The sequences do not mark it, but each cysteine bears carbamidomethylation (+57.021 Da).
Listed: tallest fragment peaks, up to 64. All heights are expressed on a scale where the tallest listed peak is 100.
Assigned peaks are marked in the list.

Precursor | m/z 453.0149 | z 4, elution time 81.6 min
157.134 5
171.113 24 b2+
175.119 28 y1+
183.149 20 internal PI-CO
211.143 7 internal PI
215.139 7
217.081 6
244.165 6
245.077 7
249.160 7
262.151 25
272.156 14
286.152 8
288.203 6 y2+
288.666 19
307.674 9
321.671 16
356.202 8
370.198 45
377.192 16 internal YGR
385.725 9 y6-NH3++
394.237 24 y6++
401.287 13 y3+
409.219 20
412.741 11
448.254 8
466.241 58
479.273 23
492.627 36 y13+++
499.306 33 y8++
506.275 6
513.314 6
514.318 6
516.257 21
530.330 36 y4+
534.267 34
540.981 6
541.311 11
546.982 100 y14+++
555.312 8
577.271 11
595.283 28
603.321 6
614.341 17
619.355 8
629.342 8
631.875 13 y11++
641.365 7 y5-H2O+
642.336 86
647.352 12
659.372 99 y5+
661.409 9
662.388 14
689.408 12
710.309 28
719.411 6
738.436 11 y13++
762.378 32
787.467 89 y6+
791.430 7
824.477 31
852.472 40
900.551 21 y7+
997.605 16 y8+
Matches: {"GLYGRPPAPIKEEIIR": 0.99}
Modifications: none
Calculated monoisotopic mass: 1808.0309 Da
Precursor mass error: -0.2 ppm
Intensity explained: 45%
Bond coverage: 11 of 15
Source protein: Oxaloacetate decarboxylase alpha chain (oadA, O67544)
Species: Aquifex aeolicus
Measured neutral mass: 1808.030 Da
Likely co-fragmented peptide: ERFTLDEGFSR [z=3] - y2+ 262.151, b2+ 286.152, y3+ 409.219, y4+ 466.241, b4+ 534.267, y5+ 595.283, b5+ 647.352, y6+ 710.309, b6+ 762.378

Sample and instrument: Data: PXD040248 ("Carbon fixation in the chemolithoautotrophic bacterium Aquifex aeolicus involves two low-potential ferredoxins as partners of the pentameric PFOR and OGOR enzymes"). Sample source (organism): Aquifex aeolicus. Recorded for this sample: strain: VF5; material: cells; medium: SME mineral medium with H2/CO2 and thiosulfate; time: late exponential phase; extract: soluble fraction. Digest: trypsin. Acquired on Q Exactive with HCD.